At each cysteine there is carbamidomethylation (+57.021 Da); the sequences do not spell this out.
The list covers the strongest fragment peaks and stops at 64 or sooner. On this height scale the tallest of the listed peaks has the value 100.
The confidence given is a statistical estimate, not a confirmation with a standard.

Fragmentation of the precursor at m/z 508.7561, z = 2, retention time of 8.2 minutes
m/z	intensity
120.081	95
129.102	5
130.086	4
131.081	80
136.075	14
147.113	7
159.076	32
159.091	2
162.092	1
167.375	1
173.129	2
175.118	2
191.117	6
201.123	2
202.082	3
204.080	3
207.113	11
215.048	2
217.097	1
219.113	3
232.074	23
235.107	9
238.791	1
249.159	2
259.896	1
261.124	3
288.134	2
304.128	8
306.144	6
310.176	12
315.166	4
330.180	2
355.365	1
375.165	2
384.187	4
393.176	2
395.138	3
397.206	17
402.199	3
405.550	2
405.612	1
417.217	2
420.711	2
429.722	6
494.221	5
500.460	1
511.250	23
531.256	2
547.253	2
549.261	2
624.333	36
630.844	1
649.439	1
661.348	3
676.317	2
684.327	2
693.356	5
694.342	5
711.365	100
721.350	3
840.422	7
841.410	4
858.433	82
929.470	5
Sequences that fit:
  SAFSLNSYK, 0.99
Calculated mass: 1015.4975 Da; Precursor error: +0.2 ppm; Explained intensity: 87%; Backbone bonds with an ion: 8 of 8; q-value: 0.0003; Precursor neutral mass: 1015.498 Da; Order not fixed by the main ion series: none
Peaks accounted for:
ion	m/z
imm(F)	120.081
y1-H2O	129.102
y1-NH3	130.086
a2	131.081
imm(Y)	136.075
y1	147.113
b2	159.076
int. SL-CO	173.129
int. AF-CO	191.117
int. SL	201.123
int. NS	202.082
int. FS-CO	207.113
int. FS-H2O	217.097
int. AF	219.113
int. FS	235.107
b3-H2O	288.134
b3	306.144
y2	310.176
int. SLN	315.166
b4-H2O	375.165
b4	393.176
y3	397.206
int. SLNS	402.199
y7-H2O++	420.711
y7++	429.722
y4-NH3	494.221
y4	511.250
y5	624.333
y6-H2O	693.356
y6-NH3	694.342
y6	711.365
y7-H2O	840.422
y7-NH3	841.410
y7	858.433
y8	929.470

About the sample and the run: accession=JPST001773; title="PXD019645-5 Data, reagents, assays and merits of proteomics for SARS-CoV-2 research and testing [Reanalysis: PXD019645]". enzyme=trypsin. Instrument = Orbitrap Fusion Lumos.